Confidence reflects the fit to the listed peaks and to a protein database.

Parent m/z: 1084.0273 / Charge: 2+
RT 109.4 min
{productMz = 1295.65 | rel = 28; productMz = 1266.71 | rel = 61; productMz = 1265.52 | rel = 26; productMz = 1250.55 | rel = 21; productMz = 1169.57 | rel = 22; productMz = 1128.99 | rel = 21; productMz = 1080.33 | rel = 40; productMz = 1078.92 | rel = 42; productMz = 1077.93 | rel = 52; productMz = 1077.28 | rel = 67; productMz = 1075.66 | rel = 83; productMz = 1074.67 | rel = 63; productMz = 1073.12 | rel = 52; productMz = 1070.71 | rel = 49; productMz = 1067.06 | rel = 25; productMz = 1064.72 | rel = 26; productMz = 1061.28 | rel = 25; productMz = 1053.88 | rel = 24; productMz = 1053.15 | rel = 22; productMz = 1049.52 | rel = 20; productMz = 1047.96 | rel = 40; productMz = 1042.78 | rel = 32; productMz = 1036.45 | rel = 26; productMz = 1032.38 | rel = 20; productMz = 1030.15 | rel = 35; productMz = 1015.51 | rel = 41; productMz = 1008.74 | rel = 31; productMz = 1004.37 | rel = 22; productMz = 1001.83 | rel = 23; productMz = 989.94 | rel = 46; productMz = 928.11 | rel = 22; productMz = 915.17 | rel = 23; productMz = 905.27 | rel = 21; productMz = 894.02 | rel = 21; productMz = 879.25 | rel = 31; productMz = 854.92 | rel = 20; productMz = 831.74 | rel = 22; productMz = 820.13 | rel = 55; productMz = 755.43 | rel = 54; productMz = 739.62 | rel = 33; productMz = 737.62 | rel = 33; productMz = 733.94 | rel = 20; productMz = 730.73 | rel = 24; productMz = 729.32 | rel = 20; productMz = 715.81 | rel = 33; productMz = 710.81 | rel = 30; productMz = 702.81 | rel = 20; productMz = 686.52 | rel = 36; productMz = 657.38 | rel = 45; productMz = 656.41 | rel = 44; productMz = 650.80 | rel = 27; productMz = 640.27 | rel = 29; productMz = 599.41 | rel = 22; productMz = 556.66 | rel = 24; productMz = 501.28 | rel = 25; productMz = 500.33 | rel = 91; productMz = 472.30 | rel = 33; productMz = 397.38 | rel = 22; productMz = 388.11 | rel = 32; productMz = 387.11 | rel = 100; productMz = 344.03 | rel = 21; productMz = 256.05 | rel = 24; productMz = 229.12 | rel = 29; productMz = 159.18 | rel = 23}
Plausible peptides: {"(+43.01)-DLDIVGVFPDYASAQTAWR": "40%"}
Observed mass: 2166.040 Da
Fragment annotation: y11 (1265.52) | b3 (387.11) | b4 (500.33) | b5 (599.41) | b6 (656.41) | b7 (755.43) | y9-NH3 (1036.45) | b3 iso1 (388.11) | b4 iso1 (501.28)

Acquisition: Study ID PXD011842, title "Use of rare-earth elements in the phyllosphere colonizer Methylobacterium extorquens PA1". Biological source: Methylorubrum extorquens PA1. Digestion: trypsin. The instrument in this experiment was Orbitrap Fusion; ions were fragmented by HCD. Fragment tolerance: 0.5 m/z.